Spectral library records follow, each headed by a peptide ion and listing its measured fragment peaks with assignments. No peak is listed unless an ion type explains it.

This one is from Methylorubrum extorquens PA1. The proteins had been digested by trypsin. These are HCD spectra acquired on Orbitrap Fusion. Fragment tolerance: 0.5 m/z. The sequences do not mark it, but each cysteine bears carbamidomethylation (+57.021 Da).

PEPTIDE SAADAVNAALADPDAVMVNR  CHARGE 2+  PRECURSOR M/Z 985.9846
```
    mz: 289.2, rel_int: 33, assignment: y2+
    mz: 345.2, rel_int: 36, assignment: b4+
    mz: 371.2, rel_int: 25, assignment: y3-NH3+
    mz: 388.3, rel_int: 44, assignment: y3+
    mz: 416.2, rel_int: 23, assignment: b5+
    mz: 515.4, rel_int: 32, assignment: b6+
    mz: 519.5, rel_int: 70, assignment: y4+
    mz: 901.6, rel_int: 100, assignment: y8+
    mz: 902.6, rel_int: 31, assignment: y8+ iso1
    mz: 1016.6, rel_int: 45, assignment: y9+
    mz: 1087.8, rel_int: 61, assignment: y10+
    mz: 1088.7, rel_int: 26, assignment: y10+ iso1
    mz: 1200.6, rel_int: 59, assignment: y11+
    mz: 1271.7, rel_int: 48, assignment: y12+
    mz: 1342.9, rel_int: 21, assignment: y13+
    mz: 1456.8, rel_int: 22, assignment: y14+
```
Confidence in the match: high

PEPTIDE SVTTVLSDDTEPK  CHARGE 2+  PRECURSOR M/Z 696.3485
```
    mz: 129.1, rel_int: 14, assignment: y1-H2O+
    mz: 159.1, rel_int: 66, assignment: a2+
    mz: 187.1, rel_int: 38, assignment: b2+
    mz: 226.1, rel_int: 15, assignment: y2-H2O+
    mz: 244.2, rel_int: 29, assignment: y2+
    mz: 353.1, rel_int: 51, assignment: y6++
    mz: 371.2, rel_int: 45, assignment: b4-H2O+
    mz: 470.3, rel_int: 38, assignment: b5-H2O+
    mz: 474.2, rel_int: 14, assignment: y4+
    mz: 572.2, rel_int: 16, assignment: y5-NH3+
    mz: 589.3, rel_int: 23, assignment: y5+
    mz: 653.0, rel_int: 12, assignment: y12++
    mz: 686.3, rel_int: 22, assignment: y6-H2O+
    mz: 687.8, rel_int: 42, assignment: precursor-H2O++
    mz: 704.3, rel_int: 17, assignment: y6+
    mz: 791.3, rel_int: 43, assignment: y7+
    mz: 904.5, rel_int: 100, assignment: y8+
    mz: 905.3, rel_int: 41, assignment: y8+ iso1
    mz: 1003.5, rel_int: 33, assignment: y9+
    mz: 1104.6, rel_int: 20, assignment: y10+
```
Confidence in the match: high